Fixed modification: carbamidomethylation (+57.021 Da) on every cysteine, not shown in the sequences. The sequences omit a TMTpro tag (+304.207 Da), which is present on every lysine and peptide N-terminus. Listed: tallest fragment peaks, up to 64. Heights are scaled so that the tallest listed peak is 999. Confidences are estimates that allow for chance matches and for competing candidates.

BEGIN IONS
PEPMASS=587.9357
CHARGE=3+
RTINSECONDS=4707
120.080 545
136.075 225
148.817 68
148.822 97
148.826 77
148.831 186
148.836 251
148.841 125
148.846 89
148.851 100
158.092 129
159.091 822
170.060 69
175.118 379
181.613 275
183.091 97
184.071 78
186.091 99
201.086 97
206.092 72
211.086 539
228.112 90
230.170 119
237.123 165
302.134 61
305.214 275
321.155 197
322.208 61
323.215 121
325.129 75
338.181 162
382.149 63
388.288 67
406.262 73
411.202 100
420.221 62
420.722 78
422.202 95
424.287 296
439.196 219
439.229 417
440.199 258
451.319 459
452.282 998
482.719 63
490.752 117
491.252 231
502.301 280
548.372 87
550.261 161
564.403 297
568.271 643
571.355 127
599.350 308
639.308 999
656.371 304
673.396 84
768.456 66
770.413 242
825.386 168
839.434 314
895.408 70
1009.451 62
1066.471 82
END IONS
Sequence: FFGNS(+79.97)WAETYR, confident, 99%
Cleavages seen: 10 of 10 | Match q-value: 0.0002 | Source protein: Aflatoxin B1 aldehyde reductase member 2 (AKR7A2, O43488) | Position in protein: 251-261 | Organism: Homo sapiens | Order not shown by the fragments: none
Labelled peaks: y1 175.118; y2 338.181; y3 439.229; y4 568.271; y5 639.308; y6 825.386; b1 452.282; b2 599.350; b3 656.371; b4 770.413; y1-NH3 158.092; y2-NH3 321.155; y3-NH3 422.202; y4-H2O 550.261; b5-H3PO4 839.434; a1 424.287; a2 571.355; int AE 201.086; int AET 302.134; imm. F 120.080; imm. Y 136.075; imm. W 159.091; whole tag 305.214

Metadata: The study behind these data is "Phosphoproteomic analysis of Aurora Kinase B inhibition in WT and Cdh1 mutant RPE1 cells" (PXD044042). Sampled organism(s): Homo sapiens. The sample: strain: RPE1; material: cells; tmt mix: wild type and Cdh1 mutant, barasertib and untreated. Digestion was done with trypsin. Data were collected with HCD fragmentation on Orbitrap Eclipse.